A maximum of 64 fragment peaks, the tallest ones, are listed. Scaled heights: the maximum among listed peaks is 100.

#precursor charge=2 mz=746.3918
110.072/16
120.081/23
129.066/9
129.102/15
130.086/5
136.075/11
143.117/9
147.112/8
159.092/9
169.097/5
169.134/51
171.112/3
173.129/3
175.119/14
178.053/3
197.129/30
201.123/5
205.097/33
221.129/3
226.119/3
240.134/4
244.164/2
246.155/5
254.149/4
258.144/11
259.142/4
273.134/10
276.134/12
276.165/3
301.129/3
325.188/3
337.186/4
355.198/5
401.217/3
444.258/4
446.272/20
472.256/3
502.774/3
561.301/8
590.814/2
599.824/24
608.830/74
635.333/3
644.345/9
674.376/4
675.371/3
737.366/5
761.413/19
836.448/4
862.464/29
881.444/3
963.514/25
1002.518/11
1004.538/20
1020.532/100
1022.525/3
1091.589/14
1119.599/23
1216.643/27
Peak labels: y1 +R 175.119; y2 +T 276.165; y4 +AV 446.272; y5 +D 561.301; y6 +L 674.376; y7 +S 761.413; y8 +T 862.464; y9 +T 963.514; y10 +G 1020.532; y11 +V 1119.599; y12++ +P 608.830; y13++ +A 644.345; b2 +FG 205.097; b3 +A 276.134; b5 +PV 472.256; y2-NH3 259.142; y10-H2O 1002.518; y12-H2O++ 599.824; y13-H2O++ 635.333; a5 444.258; internal GA 129.066; internal AV-CO 143.117; internal AP 169.097; internal PV-CO 169.134; internal AV 171.112; internal SL-CO 173.129; internal PV 197.129; internal SL 201.123; internal GAP 226.119; internal VGT-H2O 240.134; internal PVG 254.149; internal VGT 258.144; internal GAPV 325.188; internal PVGT 355.198; Imm-F 120.081
Rank 1: FGAPVGTTSLDAVTR (confidence 0.99)
Molecular formula: C65H106N18O22; Calculated mass: 1490.7729 Da; Bond coverage: 12 of 14; From protein: ABC transporter substrate-binding protein (FRAAL2382, Q0RN61); Taxon: Frankia alni

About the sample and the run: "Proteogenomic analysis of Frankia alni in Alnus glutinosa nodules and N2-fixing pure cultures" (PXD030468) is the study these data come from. The sample comes from Frankia alni. The sample: strain: ACN14a. Protease for the digest: trypsin. The instrument was Q Exactive HF.